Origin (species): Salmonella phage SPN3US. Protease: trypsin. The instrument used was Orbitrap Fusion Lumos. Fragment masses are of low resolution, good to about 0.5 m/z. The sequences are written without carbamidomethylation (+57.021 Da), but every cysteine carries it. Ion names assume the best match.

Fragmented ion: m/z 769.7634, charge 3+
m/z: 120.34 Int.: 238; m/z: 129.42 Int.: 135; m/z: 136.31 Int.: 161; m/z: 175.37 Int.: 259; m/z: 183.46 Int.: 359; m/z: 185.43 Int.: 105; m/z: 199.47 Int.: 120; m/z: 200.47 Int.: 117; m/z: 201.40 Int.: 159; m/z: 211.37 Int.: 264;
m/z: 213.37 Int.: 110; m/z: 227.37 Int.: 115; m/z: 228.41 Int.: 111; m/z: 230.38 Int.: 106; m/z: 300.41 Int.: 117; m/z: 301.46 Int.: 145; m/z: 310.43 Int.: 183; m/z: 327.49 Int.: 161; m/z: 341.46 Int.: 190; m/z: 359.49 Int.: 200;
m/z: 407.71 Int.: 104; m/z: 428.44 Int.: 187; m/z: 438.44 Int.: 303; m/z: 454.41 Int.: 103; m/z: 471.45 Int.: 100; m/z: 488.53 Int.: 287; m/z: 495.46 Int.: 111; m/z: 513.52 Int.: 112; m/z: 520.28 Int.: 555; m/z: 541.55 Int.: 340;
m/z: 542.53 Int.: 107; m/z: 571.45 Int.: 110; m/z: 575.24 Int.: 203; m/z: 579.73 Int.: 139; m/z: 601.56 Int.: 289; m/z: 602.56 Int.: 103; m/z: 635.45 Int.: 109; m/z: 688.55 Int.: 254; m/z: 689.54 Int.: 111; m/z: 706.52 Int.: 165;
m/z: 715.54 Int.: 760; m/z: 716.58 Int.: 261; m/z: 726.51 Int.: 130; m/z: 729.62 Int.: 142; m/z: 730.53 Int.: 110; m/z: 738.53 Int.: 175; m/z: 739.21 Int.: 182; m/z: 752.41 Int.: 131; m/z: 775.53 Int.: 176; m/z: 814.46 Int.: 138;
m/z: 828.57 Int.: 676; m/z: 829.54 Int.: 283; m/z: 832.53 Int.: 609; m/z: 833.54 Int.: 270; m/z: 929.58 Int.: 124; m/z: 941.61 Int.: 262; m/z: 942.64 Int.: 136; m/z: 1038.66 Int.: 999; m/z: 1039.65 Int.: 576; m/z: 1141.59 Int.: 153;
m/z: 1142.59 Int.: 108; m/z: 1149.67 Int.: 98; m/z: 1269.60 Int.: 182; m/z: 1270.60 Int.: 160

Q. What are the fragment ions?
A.
175.37 y(1) +R
359.49 y(3) +AI
488.53 y(4) +E
601.56 y(5) +I
301.46 y(5)(2+)
715.54 y(6) +N
828.57 y(7) +L
941.61 y(8) +L
1038.66 y(9) +P
520.28 y(9)(2+)
738.53 y(13)(2+)
428.44 b(4)
541.55 b(5) +L
688.55 b(6) +F
775.53 b(7) +S
832.53 b(8) +G
929.58 b(9) +P
1141.59 b(11) +PD
571.45 b(11)(2+)
635.45 b(12)(2+) +Q
341.46 y(3)-H2O
471.45 y(4)-NH3 or y(8)(2+)
120.34 immonium F
542.53 b(5)+i
602.56 y(5)+i
689.54 b(6)+i
716.58 y(6)+i
829.54 y(7)+i
833.54 b(8)+i
942.64 y(8)+i
1039.65 y(9)+i
1142.59 b(11)+i

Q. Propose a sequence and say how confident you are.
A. KGELLFSGPPDQPLLNIEAIR
Reliability: 99%
Runners-up: none

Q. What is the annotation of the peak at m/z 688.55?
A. What appears at m/z 688.55 is b(6), namely the first 6 residues (KGELLF), charge 1+.